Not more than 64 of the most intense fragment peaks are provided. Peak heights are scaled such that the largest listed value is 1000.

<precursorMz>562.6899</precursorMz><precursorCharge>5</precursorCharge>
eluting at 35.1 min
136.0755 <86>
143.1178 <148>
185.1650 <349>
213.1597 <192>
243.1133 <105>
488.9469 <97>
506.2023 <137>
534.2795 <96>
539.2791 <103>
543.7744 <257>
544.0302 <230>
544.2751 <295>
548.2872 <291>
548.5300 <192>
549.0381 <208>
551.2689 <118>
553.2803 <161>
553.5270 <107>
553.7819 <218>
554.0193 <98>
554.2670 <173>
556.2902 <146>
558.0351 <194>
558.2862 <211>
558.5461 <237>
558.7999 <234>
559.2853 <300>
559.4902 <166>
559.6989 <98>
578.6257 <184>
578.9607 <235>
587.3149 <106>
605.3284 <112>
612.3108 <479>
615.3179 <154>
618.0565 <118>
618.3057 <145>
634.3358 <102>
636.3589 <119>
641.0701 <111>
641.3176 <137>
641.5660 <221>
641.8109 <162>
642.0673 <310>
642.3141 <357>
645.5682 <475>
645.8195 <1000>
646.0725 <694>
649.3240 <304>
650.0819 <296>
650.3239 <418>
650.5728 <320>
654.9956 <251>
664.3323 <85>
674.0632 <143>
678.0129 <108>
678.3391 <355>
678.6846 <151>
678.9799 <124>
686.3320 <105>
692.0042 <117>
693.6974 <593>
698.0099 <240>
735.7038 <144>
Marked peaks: 578.6257 is y14+++; 612.3108 is y15+++ +T; 654.9956 is y16+++ +Q; 698.0099 is y17+++ +E; 735.7038 is y18+++ +L; 213.1597 is b2+ +VI; 605.3284 is b5+ +QTY; 587.3149 is b5-H2O+; 185.1650 is a2+; 559.2853 is prec-NH3^5; 136.0755 is immonium Y; 559.4902 is prec-NH3^5 isotope; 578.9607 is y14+++ isotope
Assignment: VIQTYLEQTGSNHRC[+57.0215]PTLQHIWK - 90%
Modifications: carbamidomethylation on C15
Formula: C124H193N37O36S
Monoisotopic mass: 2808.4130 Da
Intensity explained: 20%
Backbone bonds with an ion: 6 of 22
Precursor neutral mass: 2808.413 Da
Order not fixed by the main ion series: V1-I2, Q3-Y5, G10-K23

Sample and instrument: Frag. method: HCD. Origin: chemical peptide synthesis.